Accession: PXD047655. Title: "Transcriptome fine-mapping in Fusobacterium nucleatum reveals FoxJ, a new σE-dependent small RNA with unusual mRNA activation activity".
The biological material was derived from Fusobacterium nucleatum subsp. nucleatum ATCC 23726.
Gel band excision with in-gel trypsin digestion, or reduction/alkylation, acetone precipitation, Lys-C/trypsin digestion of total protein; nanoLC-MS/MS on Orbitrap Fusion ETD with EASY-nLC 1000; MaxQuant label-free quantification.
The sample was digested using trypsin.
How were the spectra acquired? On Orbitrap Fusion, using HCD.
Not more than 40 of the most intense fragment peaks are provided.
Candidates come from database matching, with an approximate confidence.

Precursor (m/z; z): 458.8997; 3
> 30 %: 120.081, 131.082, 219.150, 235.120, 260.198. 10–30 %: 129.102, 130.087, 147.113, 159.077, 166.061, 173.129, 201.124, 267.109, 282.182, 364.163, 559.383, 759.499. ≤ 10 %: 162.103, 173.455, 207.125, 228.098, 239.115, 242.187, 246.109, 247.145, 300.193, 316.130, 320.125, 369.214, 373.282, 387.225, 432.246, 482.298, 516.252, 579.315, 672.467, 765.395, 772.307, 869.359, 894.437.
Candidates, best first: {"FVPHEWFGDLK": "near certain, 99%"}
Formula: C68H91N15O16
Theoretical neutral mass: 1373.6768 Da
Precursor error: +0.3 ppm
Intensity explained: 65%
Backbone bonds with an ion: 8 of 10
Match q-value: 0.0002
Neutral mass: 1373.677 Da
Order not shown by the fragments: F1-V2, G8-D9
Fragment assignments: imm. F at 120.081; int. PH at 235.120; a2+ at 219.150; y2+ at 260.198; y1+ at 147.113; y1-H2O+ at 129.102; y1-NH3+ at 130.087; int. HE at 267.109; int. PHE at 364.163; int. FGD at 320.125; y6+ at 765.395; int. PH-CO at 207.125; y5+ at 579.315; y7+ at 894.437; y4+ at 432.246; y8++ at 516.252; y2-H2O+ at 242.187; int. HE-CO at 239.115; int. EW at 316.130; b2+ at 247.145
Looks chimeric with: SASIVSLLK (2+), giving b2+ at 159.077; b3+ at 246.109; y3+ at 373.282; y5+ at 559.383; y6+ at 672.467; y7+ at 759.499